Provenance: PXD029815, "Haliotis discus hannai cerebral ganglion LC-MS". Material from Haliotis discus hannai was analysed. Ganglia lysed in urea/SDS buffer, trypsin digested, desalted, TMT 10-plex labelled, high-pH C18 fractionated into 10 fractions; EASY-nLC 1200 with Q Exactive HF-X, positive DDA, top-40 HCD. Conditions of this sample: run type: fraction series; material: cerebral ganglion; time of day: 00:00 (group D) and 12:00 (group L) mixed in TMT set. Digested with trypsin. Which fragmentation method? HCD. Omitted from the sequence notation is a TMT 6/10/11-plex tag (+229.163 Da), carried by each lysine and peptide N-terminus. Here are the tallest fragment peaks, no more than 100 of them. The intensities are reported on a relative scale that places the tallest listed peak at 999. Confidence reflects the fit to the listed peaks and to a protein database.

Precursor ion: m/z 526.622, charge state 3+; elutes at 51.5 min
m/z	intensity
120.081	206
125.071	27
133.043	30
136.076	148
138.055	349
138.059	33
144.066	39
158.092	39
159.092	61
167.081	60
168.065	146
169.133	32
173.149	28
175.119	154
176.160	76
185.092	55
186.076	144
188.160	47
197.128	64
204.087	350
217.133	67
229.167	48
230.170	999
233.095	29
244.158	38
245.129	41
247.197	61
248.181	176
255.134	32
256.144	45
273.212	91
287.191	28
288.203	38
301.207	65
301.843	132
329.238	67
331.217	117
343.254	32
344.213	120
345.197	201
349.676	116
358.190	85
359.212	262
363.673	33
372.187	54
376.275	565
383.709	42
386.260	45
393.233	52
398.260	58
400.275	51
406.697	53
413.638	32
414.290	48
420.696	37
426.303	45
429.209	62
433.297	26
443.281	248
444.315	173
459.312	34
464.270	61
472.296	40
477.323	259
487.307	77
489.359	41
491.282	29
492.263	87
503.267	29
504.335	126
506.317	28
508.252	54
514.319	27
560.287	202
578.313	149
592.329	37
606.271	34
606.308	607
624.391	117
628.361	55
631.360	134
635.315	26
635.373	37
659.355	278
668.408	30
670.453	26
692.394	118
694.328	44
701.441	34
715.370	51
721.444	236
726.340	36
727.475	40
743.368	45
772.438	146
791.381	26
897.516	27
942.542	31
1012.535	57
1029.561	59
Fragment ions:
- y1, 376.275
- y2, 477.323
- y3, 624.391
- y4, 721.444
- b1, 345.197
- b2, 492.263
- b3, 606.308
- b4, 743.368
- b4^2, 372.187
- b5^2, 429.209
- y2-H2O, 459.312
- b4-NH3, 726.340
- b4-NH3^2, 363.673
- b5-NH3^2, 420.696
- a2, 464.270
- a3, 578.313
- a4, 715.370
- immonium F, 120.081
- whole tag, 230.170
Peptide: DFNHNPFTK
Match confidence: almost certain
Chemical formula: C67[13C]8H110N16[15N]2O19
Share of listed intensity explained: 38%
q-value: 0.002
Protein: Hemocyanin type 1 (A0A7R6RYX0)
Location: 2351-2359
Neutral mass: 1576.844 Da